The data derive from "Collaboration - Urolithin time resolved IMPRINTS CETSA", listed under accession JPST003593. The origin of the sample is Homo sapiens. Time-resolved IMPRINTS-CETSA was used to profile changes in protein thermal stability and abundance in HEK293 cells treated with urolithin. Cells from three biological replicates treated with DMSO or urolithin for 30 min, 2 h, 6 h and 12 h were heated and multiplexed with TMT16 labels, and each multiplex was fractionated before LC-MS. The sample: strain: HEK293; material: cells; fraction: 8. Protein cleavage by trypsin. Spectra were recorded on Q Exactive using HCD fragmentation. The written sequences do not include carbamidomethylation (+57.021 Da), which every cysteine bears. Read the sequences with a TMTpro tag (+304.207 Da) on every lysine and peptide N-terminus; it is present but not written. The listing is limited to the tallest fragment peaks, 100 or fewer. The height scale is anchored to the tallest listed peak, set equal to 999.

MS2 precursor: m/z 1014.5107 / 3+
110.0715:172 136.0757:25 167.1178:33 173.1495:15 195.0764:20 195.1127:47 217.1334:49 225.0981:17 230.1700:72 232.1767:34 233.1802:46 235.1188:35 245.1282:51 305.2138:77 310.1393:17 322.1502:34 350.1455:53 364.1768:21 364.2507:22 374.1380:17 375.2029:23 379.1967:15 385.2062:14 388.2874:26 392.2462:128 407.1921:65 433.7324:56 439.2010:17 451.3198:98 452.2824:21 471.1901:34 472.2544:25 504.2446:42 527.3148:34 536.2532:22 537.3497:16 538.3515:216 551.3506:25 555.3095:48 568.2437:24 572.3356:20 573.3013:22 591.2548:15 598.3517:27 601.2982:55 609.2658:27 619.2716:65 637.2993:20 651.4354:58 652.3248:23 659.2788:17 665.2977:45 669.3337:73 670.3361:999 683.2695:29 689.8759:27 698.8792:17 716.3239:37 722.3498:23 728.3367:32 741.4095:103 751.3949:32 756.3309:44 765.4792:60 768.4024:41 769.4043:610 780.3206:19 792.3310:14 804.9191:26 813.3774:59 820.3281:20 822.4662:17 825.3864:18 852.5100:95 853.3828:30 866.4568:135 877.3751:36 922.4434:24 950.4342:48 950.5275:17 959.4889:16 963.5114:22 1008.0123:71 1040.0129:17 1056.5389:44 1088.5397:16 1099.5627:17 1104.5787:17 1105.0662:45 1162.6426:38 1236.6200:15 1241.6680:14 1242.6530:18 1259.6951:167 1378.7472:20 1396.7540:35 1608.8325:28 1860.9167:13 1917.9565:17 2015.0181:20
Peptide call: SYDVPPPPM[Oxidation]EPDHPFYSNISK
Conf.: confident
Modified residues: oxidation on M9
Molecular formula: C127[13C]14H207N27[15N]4O41S
Calculated monoisotopic mass: 3040.5138 Da
Error: -1.1 ppm
Bond coverage: 15 of 20
Measured neutral mass: 3040.510 Da
Order not shown by the fragments: P7-E10, P11-D12, F15-Y16
Assignments: 451.3198 (y1), 538.3515 (y2), 651.4354 (y3), 765.4792 (y4), 852.5100 (y5), 1162.6426 (y7), 1259.6951 (y8), 1396.7540 (y9), 698.8792 (y9++), 1608.8325 (y11), 804.9191 (y11++), 1040.0129 (y15++), 1088.5397 (y16++), 392.2462 (b1), 555.3095 (b2), 670.3361 (b3), 769.4043 (b4), 866.4568 (b5), 963.5114 (b6), 1378.7472 (y9-H2O), 689.8759 (y9-H2O++), 1917.9565 (y14-CH4SO), 2015.0181 (y15-CH4SO), 1008.0123 (y15-CH4SO++), 1056.5389 (y16-CH4SO++), 652.3248 (b3-H2O), 751.3949 (b4-H2O), 364.2507 (a1), 527.3148 (a2), 741.4095 (a4), 167.1178 (int PP-CO), 195.1127 (int PP), 217.1334 (int PF-CO), 235.1188 (int HP), 245.1282 (int PF), 350.1455 (int PDH), 374.1380 (int PM[Oxidation]E), 439.2010 (int PPPM[Oxidation]), 471.1901 (int PPM[Oxidation]E), 536.2532 (int PPPPM[Oxidation]), 568.2437 (int PPPM[Oxidation]E), 609.2658 (int PFYSN), 665.2977 (int PPPPM[Oxidation]E), 683.2695 (int PPM[Oxidation]EPD), 722.3498 (int PFYSNI), 110.0715 (imm(H)), 136.0757 (imm(Y)), 305.2138 (cleaved tag)